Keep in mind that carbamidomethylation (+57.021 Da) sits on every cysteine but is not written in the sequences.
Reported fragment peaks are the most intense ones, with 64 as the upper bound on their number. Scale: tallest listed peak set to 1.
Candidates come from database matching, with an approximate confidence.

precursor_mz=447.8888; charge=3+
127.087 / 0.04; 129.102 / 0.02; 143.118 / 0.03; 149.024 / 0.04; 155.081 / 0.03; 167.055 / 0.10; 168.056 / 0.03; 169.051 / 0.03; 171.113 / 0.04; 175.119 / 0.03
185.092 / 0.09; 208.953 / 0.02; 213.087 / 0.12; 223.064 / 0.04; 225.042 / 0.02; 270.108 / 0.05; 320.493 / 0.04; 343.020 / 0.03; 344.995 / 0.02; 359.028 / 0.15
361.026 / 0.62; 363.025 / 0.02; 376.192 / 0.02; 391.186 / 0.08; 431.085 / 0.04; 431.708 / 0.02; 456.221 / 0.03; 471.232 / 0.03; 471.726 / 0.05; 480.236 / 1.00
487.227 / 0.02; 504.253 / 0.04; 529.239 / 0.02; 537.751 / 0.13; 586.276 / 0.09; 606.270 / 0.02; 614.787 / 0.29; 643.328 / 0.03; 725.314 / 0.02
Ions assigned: 175.119: y(1); 376.192: y(4); 504.253: y(5); 431.708: y(8)^2; 537.751: y(10)^2; 586.276: y(11)^2; 391.186: y(11)^3; 614.787: y(12)^2; 171.113: b(2); 487.227: y(5)-NH3; 471.232: y(9)-H2O^2; 471.726: y(9)-NH3^2; 529.239: y(10)-NH3^2; 606.270: y(12)-NH3^2; 143.118: a(2); 127.087: GP-CO internal; 155.081: GP internal; 185.092: PS internal; 213.087: PD internal; 270.108: GPD internal; 456.221: DPSR internal
First choice: LGPDPSRDQGSGR (near certain, 99%)
Elemental formula: C53H88N20O21
Monoisotopic mass: 1340.6433 Da
Precursor mass error: +1.0 ppm
Bond coverage: 7 of 12
From protein: Spermatogenesis-associated protein 31E1 (SPATA31E1, Q6ZUB1)
Protein positions: 712-724
Taxon: Homo sapiens
Residues whose order the peaks leave open: D4-P5, S6-D8, G10-G12

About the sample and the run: Sample: Homo sapiens. Conditions of this sample: material: ejaculated spermatozoa. The digestion used trypsin. Fragment ions were generated by HCD.